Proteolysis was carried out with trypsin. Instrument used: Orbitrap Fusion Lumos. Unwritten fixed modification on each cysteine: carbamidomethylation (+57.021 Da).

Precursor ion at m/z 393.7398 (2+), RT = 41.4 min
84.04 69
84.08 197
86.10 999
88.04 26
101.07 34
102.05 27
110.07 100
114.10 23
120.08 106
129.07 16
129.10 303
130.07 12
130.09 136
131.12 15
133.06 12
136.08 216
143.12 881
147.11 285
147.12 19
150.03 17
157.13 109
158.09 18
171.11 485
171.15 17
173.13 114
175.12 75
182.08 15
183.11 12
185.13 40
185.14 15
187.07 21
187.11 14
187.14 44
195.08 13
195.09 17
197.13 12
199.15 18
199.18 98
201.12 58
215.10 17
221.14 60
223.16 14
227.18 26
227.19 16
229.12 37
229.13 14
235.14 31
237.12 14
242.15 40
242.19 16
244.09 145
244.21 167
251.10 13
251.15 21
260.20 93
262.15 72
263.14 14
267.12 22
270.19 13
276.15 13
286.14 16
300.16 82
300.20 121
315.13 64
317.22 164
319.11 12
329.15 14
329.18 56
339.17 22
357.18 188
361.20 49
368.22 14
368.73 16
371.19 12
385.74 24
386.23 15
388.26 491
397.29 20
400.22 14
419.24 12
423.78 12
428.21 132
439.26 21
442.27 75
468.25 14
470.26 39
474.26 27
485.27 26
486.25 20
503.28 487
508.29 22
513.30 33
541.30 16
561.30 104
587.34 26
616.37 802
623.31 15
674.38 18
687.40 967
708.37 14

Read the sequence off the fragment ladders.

Taking the precursor at m/z 393.7398 with its charge of 2+, we get a neutral mass of 785.465 Da.

y series, C-terminal residue first, counted from water plus a proton (19.018):
y1 147.11: +128.09 = K
y2 260.20: +113.09 = L/I
y3 317.22: +57.02 = G
y4 388.26: +71.04 = A
y5 503.28: +115.02 = D
y6 616.37: +113.09 = L/I
y7 687.40: +71.03 = A
Mass difference, last y ion to MH+: 99.07 = V

b-ion ladder, read starting at the N-terminus, from a single proton (1.007):
b2 171.11: +170.10 = a mass that would fit A + V, or G + L/I
b ion 470.26: +299.15 = a mass that would fit L/I + W
What remains between the final b ion and the whole peptide (MH+, less water)? 298.20 = an open gap

The sequence assigned to this spectrum is VAIDAGLK, and its computed mass is 785.465 Da. These steps cannot tell L from I.

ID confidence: 0.99
Annotation: 84.08 is K-NH3 immonium | 86.10 is L/I immonium | 88.04 is D immonium | 101.07 is int AG-CO | 129.07 is int AG | 129.10 is y1-H2O | 130.09 is y1-NH3 | 143.12 is a2 | 147.11 is y1 | 157.13 is int AI-CO | 171.11 is b2 | 185.13 is int AI | 187.07 is int DA | 201.12 is int ID-CO | 229.12 is int ID | 242.15 is int AGL | 242.19 is y2-H2O | 244.09 is int DAG | 260.20 is y2 | 300.16 is int AID | 317.22 is y3 | 357.18 is int IDAG | 371.19 is int AIDA | 388.26 is y4 | 442.27 is a5 | 470.26 is b5 | 485.27 is y5-H2O | 486.25 is y5-NH3 | 503.28 is y5 | 616.37 is y6 | 687.40 is y7